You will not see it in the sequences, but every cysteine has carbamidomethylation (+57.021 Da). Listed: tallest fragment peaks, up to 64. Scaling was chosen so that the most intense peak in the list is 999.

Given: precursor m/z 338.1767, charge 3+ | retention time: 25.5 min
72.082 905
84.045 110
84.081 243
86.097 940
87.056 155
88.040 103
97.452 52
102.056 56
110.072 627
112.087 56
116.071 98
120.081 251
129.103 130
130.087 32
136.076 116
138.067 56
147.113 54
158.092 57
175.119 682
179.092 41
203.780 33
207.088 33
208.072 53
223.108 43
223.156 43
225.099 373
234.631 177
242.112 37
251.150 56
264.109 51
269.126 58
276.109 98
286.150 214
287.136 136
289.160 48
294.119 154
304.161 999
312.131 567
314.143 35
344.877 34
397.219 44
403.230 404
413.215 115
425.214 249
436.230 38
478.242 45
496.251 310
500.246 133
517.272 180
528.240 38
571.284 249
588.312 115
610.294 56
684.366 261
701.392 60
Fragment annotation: 175.119 = y1 +R | 304.161 = y2 +E | 403.230 = y3 +V | 517.272 = y4 +N | 588.312 = y5 +A | 701.392 = y6 +I | 312.131 = b3 +SSH | 425.214 = b4 +I | 496.251 = b5 +A | 610.294 = b6 +N | 158.092 = y1-17 | 286.150 = y2-18 | 287.136 = y2-17 | 500.246 = y4-17 | 571.284 = y5-17 | 684.366 = y6-17 | 294.119 = b3-18 | 478.242 = b5-18 | 397.219 = a4 | 207.088 = SH-18 internal | 223.156 = HI-28 internal | 225.099 = SH internal | 251.150 = HI internal | 436.230 = HIAN internal | 72.082 = imm V | 84.045 = imm E-18 | 86.097 = imm L/I | 87.056 = imm N | 102.056 = imm E | 110.072 = imm H | 112.087 = imm R-17
Matches:
  SSHIANVER | good
  SHSIANVER | speculative
Mass error: -1.5 ppm; Matched intensity: 81%; Cleavages seen: 6 of 8; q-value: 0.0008; Protein match: Gelsolin (GSN, Q3SX14); Location: 360-368; Organism: Bos taurus; Observed mass: 1011.508 Da; Order taken from the database: S1-H3

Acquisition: Digest: trypsin. Analysis was carried out on Q Exactive Plus.